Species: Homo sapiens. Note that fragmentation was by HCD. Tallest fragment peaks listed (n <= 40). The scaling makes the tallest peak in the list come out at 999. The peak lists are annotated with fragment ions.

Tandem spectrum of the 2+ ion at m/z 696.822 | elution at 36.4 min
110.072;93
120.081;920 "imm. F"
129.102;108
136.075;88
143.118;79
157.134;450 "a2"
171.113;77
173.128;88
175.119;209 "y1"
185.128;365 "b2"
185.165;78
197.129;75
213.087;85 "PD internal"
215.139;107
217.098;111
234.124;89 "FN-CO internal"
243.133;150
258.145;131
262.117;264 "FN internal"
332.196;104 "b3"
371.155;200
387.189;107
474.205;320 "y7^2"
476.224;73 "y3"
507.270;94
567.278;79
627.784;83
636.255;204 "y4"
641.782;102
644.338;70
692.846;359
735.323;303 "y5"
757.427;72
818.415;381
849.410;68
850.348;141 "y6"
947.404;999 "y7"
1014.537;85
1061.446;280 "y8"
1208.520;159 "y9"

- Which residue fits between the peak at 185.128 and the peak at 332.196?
  That is a gap of 147.068, so it matches phenylalanine (F) (residue mass 147.068).

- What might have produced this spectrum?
  ALFNPDVC[+57.0215]WDR
Probability correct: 99%

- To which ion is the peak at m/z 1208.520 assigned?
  The identity of the m/z 1208.520 peak is y9: the last 9 residues (FNPDVCWDR), charge 1+.

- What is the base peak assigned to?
  Ion y7 is the peak at m/z 947.404: the last 7 residues (PDVCWDR), charge 1+.

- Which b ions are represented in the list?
  b2 and b3.